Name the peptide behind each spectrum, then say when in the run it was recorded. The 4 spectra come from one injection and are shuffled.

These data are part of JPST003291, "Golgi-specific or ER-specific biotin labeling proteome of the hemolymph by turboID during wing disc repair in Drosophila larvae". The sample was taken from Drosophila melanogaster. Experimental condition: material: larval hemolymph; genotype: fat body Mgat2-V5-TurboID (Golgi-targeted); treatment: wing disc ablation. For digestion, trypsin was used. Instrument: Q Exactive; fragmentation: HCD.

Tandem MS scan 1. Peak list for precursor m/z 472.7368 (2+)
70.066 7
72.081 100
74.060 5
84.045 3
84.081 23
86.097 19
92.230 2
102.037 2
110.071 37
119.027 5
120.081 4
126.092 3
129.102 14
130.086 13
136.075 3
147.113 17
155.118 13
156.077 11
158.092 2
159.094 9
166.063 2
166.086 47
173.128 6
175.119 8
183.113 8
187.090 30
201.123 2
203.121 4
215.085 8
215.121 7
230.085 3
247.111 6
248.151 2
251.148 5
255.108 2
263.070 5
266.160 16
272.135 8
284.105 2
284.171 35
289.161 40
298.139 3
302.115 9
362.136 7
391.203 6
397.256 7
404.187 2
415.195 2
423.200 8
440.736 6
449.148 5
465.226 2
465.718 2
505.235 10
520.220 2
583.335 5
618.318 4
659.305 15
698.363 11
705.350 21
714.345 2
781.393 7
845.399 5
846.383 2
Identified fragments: 72.081 [immonium V]; 84.081 [immonium K-NH3]; 86.097 [immonium L/I]; 110.071 [immonium H]; 129.102 [y_1-H2O]; 130.086 [y_1-NH3]; 147.113 [y_1]; 159.094 [immonium W]; 183.113 [b_2-CH4SO]; 247.111 [b_2]; 251.148 [internal-IH]; 263.070 [internal-M(+15.99)D]; 266.160 [y_2-H2O]; 284.171 [y_2]; 298.139 [b_3-CH4SO]; 302.115 [internal-DW]; 362.136 [b_3]; 391.203 [y_6-CH4SO++]; 397.256 [y_3]; 415.195 [internal-DWI]; 423.200 [y_6++]; 440.736 [parent-CH4SO++]; 449.148 [internal-M(+15.99)DW]; 583.335 [y_4]; 698.363 [y_5]; 845.399 [y_6]
Proposed peptide: VM(+15.99)DWIHK (prob. 0.99)
Retention time: 16.1 min

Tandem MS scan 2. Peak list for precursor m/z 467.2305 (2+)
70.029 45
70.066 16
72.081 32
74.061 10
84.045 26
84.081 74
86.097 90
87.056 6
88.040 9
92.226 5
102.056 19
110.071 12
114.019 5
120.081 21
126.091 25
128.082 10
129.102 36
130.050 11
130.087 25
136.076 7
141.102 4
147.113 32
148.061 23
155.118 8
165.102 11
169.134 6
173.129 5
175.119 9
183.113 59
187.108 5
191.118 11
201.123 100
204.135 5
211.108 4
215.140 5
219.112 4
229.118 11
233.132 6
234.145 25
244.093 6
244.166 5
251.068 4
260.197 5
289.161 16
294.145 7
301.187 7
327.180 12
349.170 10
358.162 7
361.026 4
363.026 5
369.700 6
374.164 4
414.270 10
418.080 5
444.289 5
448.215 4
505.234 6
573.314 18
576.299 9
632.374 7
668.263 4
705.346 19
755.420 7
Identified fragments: 84.045 [immonium E-H2O]; 84.081 [immonium K-NH3]; 86.097 [immonium L/I]; 87.056 [immonium N]; 88.040 [a_1]; 102.056 [immonium E]; 129.102 [y_1-H2O]; 130.087 [y_1-NH3]; 147.113 [y_1]; 201.123 [a_2]; 211.108 [b_2-H2O]; 229.118 [b_2]; 234.145 [y_2]; 349.170 [y_3]; 358.162 [b_3]; 576.299 [y_5]; 705.346 [y_6]
Proposed peptide: DLENLDSK (prob. 0.98)
Retention time: 15.1 min

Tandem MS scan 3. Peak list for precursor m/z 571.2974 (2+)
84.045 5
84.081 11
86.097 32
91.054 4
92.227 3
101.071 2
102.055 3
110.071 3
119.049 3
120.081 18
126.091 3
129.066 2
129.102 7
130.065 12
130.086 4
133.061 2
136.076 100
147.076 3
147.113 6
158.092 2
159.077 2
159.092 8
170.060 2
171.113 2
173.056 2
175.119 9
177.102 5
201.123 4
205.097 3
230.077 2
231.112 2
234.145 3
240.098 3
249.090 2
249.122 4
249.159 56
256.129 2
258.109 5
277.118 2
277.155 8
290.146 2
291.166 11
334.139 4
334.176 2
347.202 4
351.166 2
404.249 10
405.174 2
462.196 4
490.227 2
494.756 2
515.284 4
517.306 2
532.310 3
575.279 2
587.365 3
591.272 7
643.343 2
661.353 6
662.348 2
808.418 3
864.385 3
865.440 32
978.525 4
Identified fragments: 84.045 [immonium E-H2O]; 84.081 [immonium K-NH3]; 86.097 [immonium L/I]; 101.071 [immonium Q]; 102.055 [immonium E]; 120.081 [immonium F]; 129.102 [y_1-H2O]; 130.086 [y_1-NH3]; 136.076 [immonium Y]; 147.113 [y_1]; 171.113 [internal-LG]; 177.102 [internal-GF-CO]; 205.097 [internal-GF]; 234.145 [y_2]; 240.098 [internal-EQ-H2O]; 249.122 [internal-FE-CO]; 249.159 [a_2]; 258.109 [internal-EQ]; 277.118 [internal-FE]; 277.155 [b_2]; 291.166 [y_3]; 334.139 [internal-GFE]; 334.176 [b_3]; 404.249 [y_4]; 405.174 [internal-FEQ]; 462.196 [internal-GFEQ]; 515.284 [y_5-NH3]; 532.310 [y_5]; 643.343 [y_6-H2O]; 661.353 [y_6]; 808.418 [y_7]; 865.440 [y_8]; 978.525 [y_9]
Proposed peptide: YLGFEQIGSK (prob. 0.99)
Retention time: 29.1 min

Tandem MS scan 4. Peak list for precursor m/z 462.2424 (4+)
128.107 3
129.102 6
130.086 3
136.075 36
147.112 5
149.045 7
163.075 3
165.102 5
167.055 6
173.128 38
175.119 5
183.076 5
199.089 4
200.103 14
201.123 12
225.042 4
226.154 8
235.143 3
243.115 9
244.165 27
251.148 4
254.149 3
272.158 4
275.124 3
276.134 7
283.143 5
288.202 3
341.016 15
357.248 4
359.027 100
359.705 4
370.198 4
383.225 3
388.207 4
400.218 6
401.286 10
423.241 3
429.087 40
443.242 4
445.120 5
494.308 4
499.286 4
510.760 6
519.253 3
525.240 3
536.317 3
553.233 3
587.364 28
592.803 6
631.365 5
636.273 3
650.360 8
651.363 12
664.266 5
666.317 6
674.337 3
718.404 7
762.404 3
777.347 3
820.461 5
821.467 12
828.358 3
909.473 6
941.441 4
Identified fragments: 129.102 [y_1-H2O]; 130.086 [y_1-NH3]; 136.075 [immonium Y]; 147.112 [y_1]; 173.128 [a_2]; 201.123 [b_2]; 226.154 [y_2-H2O]; 244.165 [y_2]; 254.149 [b_3-H2O]; 272.158 [b_3]; 357.248 [y_3]; 388.207 [internal-HHL]; 400.218 [b_4]; 494.308 [y_4]; 499.286 [b_5]; 510.760 [y_8-NH3++]; 553.233 [internal-FMHH]; 592.803 [y_9++]; 631.365 [y_5]; 674.337 [y_10++]; 762.404 [y_6]; 909.473 [y_7]
Proposed peptide: SIAQVYFQFMHHLPK (prob. 0.99)
Retention time: 47.8 min